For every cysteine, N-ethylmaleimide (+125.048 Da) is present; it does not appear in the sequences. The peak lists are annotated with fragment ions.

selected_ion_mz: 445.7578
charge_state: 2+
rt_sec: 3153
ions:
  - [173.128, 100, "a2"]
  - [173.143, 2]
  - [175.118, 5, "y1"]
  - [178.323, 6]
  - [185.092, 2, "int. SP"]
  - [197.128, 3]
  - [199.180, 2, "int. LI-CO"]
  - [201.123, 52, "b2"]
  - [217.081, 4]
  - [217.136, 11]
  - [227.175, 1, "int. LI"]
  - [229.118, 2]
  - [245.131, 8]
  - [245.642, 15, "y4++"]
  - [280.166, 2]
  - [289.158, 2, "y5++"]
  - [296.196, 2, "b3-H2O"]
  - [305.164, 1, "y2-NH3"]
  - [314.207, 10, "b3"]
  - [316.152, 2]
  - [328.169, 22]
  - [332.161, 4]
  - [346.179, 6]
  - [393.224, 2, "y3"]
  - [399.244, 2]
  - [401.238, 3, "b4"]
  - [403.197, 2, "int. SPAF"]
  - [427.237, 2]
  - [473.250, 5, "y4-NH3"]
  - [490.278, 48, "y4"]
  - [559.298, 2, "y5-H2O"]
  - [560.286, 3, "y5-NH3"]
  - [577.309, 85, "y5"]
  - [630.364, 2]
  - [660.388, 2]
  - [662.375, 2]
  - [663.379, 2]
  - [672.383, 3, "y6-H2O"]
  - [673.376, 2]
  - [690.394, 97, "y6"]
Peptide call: SLISPAFR
Posterior probability: 0.99
Modified residues: none | Molecular formula: C41H67N11O11 | Backbone bonds with an ion: 5 of 7 | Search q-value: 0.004 | Precursor neutral mass: 889.501 Da | Residues whose order the peaks leave open: S1-L2, A6-F7

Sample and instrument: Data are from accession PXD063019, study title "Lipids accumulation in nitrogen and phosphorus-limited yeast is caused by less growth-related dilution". Organisms in this study: Yarrowia lipolytica and Rhodotorula toruloides. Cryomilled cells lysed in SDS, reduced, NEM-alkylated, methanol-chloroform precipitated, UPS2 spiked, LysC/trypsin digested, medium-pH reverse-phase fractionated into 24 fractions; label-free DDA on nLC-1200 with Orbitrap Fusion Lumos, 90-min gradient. The proteins had been digested by trypsin. How were the ions fragmented? By HCD.